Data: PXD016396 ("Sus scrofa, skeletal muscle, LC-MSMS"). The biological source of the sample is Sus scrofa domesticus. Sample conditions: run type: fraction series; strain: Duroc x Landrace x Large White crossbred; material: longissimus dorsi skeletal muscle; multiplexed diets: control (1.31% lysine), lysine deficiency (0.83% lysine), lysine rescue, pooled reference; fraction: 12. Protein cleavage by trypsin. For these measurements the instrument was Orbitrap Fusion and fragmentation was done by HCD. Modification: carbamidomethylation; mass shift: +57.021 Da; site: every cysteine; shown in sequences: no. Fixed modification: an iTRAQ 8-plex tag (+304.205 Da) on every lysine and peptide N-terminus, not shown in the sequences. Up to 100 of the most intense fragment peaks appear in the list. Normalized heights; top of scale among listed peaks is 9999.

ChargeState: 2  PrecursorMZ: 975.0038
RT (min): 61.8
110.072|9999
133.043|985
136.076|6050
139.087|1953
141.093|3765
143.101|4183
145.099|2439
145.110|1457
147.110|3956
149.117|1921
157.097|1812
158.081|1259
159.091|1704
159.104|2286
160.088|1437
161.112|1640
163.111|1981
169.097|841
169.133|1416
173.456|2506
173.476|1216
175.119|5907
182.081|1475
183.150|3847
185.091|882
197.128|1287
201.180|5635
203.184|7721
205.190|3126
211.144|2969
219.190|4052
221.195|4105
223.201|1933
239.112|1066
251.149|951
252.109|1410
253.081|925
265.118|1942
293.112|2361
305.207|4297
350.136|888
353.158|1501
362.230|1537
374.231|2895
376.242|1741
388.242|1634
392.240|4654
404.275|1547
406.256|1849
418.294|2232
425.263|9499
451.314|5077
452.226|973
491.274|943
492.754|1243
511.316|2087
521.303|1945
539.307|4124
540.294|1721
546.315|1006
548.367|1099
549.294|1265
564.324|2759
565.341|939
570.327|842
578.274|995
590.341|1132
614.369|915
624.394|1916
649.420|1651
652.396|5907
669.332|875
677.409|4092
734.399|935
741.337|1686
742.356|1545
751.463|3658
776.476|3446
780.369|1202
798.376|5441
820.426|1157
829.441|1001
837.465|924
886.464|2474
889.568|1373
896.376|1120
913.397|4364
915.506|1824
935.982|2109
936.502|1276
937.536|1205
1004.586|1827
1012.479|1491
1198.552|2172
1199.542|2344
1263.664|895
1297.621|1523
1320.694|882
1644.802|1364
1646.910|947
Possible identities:
* SFLVWVN(deam)EEDHLR, probability 0.99
Modifications: deamidation on N7
Chemical formula: C82[13C]7H133N22[15N]O26
Share of listed intensity explained: 32%
Backbone bonds with an ion: 11 of 12
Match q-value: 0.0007
Source protein: Creatine kinase M-type (CKM, Q5XLD3)
Protein positions: 224-236
Organism: Sus scrofa
Neutral mass: 1947.993 Da
Order taken from the database: H11-L12
Fragment ions:
110.072,imm H
159.091,imm W
175.119,y1
392.240,b1
425.263,y3
511.316,a2
521.303,b2-H2O
539.307,b2
540.294,y4
624.394,a3
652.396,b3
669.332,y5
751.463,b4
780.369,y6-H2O
798.376,y6
896.376,y7-NH3
913.397,y7
937.536,b5
1012.479,y8
1198.552,y9
1263.664,b8-NH3
1297.621,y10
1644.802,b11-NH3